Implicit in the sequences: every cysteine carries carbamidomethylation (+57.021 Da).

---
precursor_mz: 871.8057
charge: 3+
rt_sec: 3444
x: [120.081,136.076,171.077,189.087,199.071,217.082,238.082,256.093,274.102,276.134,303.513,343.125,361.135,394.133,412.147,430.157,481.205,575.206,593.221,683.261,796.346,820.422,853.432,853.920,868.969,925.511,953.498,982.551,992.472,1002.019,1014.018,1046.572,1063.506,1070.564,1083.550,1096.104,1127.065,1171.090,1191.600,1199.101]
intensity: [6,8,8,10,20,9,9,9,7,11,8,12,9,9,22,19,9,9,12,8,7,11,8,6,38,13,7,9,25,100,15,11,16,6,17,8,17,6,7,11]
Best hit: FGAFVEILPGKDGLVHISQLSTER (fairly high)
Elemental formula: C119H189N31O35
Mass error: -0.4 ppm
Matched intensity: 19%
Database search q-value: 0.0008
Source protein: Polyribonucleotide nucleotidyltransferase (pnp, A0ABT6TIN8)
Location: 634-657
Assignments: {"120.08": "imm(F)", "276.13": "b3", "820.42": "y7", "868.97": "y16²⁺", "925.51": "y17²⁺", "1046.57": "y19²⁺", "1070.56": "y9", "1096.10": "y20²⁺"}

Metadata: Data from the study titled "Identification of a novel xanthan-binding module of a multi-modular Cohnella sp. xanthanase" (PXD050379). Organism: Cohnella sp. Sample conditions: strain: 56 VKM B-36720; genome: JAZDQE000000000; material: culture supernatant (secretome); extract: in-gel tryptic digest. The enzyme used for digestion was trypsin. Acquisition details: instrument Q Exactive HF, fragmentation HCD.